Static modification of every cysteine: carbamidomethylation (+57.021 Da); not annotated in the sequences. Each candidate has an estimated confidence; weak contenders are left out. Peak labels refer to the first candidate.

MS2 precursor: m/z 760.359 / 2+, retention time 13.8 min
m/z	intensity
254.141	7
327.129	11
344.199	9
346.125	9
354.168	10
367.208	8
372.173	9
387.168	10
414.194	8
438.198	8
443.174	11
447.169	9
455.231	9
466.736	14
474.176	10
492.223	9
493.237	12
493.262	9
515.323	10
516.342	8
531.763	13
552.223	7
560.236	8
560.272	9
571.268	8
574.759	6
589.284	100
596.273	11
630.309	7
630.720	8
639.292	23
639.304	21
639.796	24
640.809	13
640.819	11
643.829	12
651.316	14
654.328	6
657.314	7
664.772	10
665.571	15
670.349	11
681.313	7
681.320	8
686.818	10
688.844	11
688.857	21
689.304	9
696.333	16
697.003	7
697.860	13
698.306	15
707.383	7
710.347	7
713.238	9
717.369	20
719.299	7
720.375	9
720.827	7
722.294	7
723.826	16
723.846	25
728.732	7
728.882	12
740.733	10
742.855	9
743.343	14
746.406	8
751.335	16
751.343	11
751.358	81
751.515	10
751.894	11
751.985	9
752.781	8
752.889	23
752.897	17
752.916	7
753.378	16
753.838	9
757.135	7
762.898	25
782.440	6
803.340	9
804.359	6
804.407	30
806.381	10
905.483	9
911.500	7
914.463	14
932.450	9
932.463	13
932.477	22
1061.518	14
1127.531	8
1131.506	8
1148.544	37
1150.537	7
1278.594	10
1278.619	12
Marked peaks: 492.223: y4, 589.284: y5, 717.369: y6, 804.407: y7, 932.463: y8, 466.736: y8^2, 1061.518: y9, 1148.544: y10, 639.292: y11^2, 372.173: b3, 803.340: b7, 571.268: y5-H2O, 914.463: y8-H2O, 1131.506: y10-NH3, 354.168: b3-H2O, 698.306: b6-H2O, 751.358: precursor-H2O^2, 346.125: int ESE, 443.174: int PSEE, 639.796: y11^2 iso1
Proposed peptides:
1) ELESEQSKPSEEK | 0.99
Mods: none
Chemical formula: C62H102N16O28
Calculated monoisotopic mass: 1518.7049 Da
Cleavages seen: 8 of 12
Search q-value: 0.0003
Neutral mass: 1518.703 Da
Order not shown by the fragments: E1-L2, S10-K13

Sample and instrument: Species of origin: Candidatus Lokiarchaeum ossiferum. Sample details: material: formaldehyde-crosslinked cell lysate; treatment: anti-Lokiactin antibody pull-down; extract: immunoprecipitation, on-bead digest. Proteolytic enzyme: trypsin. The data come from timsTOF HT.